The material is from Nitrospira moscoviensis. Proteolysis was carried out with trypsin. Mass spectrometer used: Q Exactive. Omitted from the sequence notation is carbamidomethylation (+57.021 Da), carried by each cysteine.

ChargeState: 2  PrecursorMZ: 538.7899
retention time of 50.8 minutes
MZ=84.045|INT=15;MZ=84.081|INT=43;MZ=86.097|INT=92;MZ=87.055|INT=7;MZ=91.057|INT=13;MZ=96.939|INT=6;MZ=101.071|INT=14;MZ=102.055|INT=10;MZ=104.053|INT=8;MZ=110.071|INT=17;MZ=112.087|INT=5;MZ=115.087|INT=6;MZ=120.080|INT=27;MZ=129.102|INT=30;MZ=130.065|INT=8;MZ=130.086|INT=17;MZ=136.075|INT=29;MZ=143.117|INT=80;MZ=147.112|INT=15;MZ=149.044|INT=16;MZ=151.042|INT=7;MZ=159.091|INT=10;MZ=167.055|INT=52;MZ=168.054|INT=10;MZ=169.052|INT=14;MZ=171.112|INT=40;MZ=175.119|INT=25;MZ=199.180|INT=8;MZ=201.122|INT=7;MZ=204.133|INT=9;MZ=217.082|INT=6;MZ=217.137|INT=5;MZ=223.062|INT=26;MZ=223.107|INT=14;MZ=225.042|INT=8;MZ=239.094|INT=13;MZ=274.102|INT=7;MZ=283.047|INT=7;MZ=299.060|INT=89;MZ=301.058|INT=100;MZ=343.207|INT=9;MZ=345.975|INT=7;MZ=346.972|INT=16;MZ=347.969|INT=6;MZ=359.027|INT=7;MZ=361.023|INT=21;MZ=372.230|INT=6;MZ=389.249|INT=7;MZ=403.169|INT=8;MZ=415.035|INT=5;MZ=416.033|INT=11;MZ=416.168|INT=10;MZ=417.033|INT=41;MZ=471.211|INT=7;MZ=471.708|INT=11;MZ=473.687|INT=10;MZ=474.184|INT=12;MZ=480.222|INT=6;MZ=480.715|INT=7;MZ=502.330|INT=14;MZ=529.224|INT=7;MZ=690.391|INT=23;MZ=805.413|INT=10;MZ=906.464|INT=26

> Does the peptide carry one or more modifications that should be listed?
Negative.

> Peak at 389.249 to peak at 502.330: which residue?
The two peaks differ by 113.081; this matches leucine or isoleucine (L/I), residue mass 113.084.

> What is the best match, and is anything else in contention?
AVTDGMITLR (99%)

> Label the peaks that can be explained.
Imm-L/I (86.097); Imm-M (104.053); Imm-R-17 (112.087); a2 (143.117); b2 (171.112); y1 (175.119); internal-TDG (274.102); y3 (389.249); y4 (502.330); y6 (690.391); y7 (805.413); y8 (906.464)

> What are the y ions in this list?
y1, y3, y4, y6, y7 and y8.

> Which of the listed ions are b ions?
b2.